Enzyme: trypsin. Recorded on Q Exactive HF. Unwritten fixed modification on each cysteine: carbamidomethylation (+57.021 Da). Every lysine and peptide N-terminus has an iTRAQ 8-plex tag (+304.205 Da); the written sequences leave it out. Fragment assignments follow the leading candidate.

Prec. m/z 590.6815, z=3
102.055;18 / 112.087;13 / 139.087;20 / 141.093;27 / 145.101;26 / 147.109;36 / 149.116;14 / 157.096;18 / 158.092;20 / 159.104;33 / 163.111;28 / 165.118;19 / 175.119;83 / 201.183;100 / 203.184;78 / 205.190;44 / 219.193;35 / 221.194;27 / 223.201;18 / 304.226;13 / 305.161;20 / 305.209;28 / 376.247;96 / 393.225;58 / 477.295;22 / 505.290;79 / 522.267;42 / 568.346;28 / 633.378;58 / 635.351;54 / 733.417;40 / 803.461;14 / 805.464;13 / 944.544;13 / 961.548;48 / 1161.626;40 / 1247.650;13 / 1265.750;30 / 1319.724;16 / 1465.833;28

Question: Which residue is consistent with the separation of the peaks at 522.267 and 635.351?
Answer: Observed 113.084, residue mass 113.084, matched to leucine or isoleucine (L/I).

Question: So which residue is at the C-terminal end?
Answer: Arginine, written R.

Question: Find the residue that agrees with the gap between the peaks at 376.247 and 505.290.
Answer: The observed gap, 129.043, agrees with the residue mass of glutamate (E), 129.043.

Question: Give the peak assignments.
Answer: immonium E 102.055; immonium R-NH3 112.087; y1-NH3 158.092; y1 175.119; y2-NH3 305.161; b1 376.247; y3 393.225; a2 477.295; b2 505.290; y4 522.267; b5(2+) 568.346; y8(2+) 633.378; y5 635.351; y8 1265.750

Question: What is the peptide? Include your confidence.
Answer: AEPTKIEAFR, very strong, 99%

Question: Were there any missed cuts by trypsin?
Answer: 1 altogether: after K5.

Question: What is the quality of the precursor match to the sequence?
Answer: The m/z should be 590.6838 in theory, so the error is -4.0 ppm.

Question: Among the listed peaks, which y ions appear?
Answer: y1, y3, y4, y5 and y8.